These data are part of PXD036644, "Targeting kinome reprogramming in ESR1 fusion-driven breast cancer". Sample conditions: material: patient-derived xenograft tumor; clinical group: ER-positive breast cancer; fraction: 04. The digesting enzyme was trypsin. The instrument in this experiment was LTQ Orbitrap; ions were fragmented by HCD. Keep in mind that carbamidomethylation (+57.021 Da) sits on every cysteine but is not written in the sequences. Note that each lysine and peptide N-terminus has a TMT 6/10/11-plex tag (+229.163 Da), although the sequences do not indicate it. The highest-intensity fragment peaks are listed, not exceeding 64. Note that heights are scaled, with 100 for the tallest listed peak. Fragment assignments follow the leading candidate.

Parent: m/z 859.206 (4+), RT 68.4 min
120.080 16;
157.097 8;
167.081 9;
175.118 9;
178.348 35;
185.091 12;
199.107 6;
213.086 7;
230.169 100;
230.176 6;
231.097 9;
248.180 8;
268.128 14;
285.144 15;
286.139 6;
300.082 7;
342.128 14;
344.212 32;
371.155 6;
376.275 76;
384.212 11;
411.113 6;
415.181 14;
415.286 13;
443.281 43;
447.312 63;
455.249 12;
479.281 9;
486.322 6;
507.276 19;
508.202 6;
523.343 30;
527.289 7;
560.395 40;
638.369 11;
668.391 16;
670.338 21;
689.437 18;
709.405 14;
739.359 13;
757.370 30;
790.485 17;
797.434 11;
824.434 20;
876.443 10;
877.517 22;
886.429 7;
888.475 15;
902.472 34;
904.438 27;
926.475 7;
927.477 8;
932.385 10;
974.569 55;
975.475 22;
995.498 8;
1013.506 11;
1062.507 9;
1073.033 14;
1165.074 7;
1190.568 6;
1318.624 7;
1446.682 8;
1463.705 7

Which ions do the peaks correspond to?
120.08 [imm. F], 157.10 [internal PS-CO], 167.08 [internal PS-H2O], 185.09 [internal PS], 213.09 [internal TE-H2O], 230.17 [intact tag], 231.10 [internal TE], 268.13 [internal PST-H2O], 286.14 [internal PST], 342.13 [internal PED], 344.21 [b1], 376.28 [y1], 415.18 [internal PSTE], 447.31 [y2], 479.28 [a2], 486.32 [internal QK], 507.28 [b2], 560.40 [y3], 670.34 [b3], 689.44 [y4], 739.36 [b4-H2O], 757.37 [b4], 790.49 [y5], 876.44 [a5], 877.52 [y6], 886.43 [b5-H2O], 902.47 [b11(2+)], 904.44 [b5], 974.57 [y7], 975.48 [b6], 1062.51 [b7], 1073.03 [b14(2+)], 1165.07 [b16-H2O(2+)], 1190.57 [b8], 1318.62 [b9], 1446.68 [b10]

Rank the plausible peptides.
NYYSFASQQQKPEDTTIPSTELAK (near certain, 99%)

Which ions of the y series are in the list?
y1, y2, y3, y4, y5, y6 and y7.